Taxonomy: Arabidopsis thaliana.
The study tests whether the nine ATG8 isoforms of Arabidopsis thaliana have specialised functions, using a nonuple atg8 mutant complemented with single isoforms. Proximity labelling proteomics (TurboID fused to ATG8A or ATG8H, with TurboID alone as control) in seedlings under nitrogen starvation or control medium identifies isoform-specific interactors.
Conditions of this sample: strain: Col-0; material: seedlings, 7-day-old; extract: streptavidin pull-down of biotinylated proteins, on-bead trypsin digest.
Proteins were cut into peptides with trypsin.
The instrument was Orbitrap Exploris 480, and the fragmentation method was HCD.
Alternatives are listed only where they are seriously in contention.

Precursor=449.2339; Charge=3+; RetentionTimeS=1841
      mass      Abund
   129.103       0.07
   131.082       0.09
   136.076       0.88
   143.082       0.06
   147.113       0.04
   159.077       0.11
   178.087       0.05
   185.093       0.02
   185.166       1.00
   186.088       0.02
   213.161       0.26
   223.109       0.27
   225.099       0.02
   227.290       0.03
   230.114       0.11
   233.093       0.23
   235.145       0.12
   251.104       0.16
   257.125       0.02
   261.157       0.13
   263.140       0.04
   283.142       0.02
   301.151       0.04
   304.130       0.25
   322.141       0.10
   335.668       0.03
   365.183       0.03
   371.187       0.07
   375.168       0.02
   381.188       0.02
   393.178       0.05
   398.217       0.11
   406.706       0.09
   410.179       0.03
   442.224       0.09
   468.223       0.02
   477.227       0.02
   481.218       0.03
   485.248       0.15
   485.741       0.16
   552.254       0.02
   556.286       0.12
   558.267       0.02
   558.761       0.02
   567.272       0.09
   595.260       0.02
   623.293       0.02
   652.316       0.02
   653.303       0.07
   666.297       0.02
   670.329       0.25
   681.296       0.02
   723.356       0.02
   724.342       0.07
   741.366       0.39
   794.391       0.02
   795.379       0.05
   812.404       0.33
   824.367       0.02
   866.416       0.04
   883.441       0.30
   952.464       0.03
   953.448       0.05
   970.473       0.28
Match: LVYSAAANASHNK [secure, 99%]
Intensity explained: 96%; Protein match: Large ribosomal subunit protein uL22c (rpl22, P56795); Position in protein: 60-72; Organism: Arabidopsis thaliana; Order not shown by the fragments: L1-V2
Fragment assignments: y1-H2O 129.103, y2^2 131.082, imm. Y 136.076, internal AA 143.082, y1 147.113, internal SA 159.077, a2 185.166, internal AN 186.088, b2 213.161, internal YS-CO 223.109, internal SH 225.099, internal SAA 230.114, internal YS-H2O 233.093, internal VY-CO 235.145, internal YS 251.104, internal AAN 257.125, y2 261.157, internal VY 263.140, internal SAAA 301.151, internal YSA-H2O 304.130, internal YSA 322.141, y6^2 335.668, y7^2 371.187, y3-NH3 381.188, internal YSAA 393.178, y3 398.217, y8^2 406.706, internal NASH 410.179, y9^2 442.224, y4-NH3 468.223, y10-NH3^2 477.227, y4 485.248, y10^2 485.741, y5 556.286, y11-H2O^2 558.267, y11-NH3^2 558.761, y11^2 567.272, y6-H2O 652.316, y6-NH3 653.303, y6 670.329, y7-H2O 723.356, y7-NH3 724.342, y7 741.366, y8-H2O 794.391, y8-NH3 795.379, y8 812.404, y9-NH3 866.416, y9 883.441, y10-H2O 952.464, y10-NH3 953.448, y10 970.473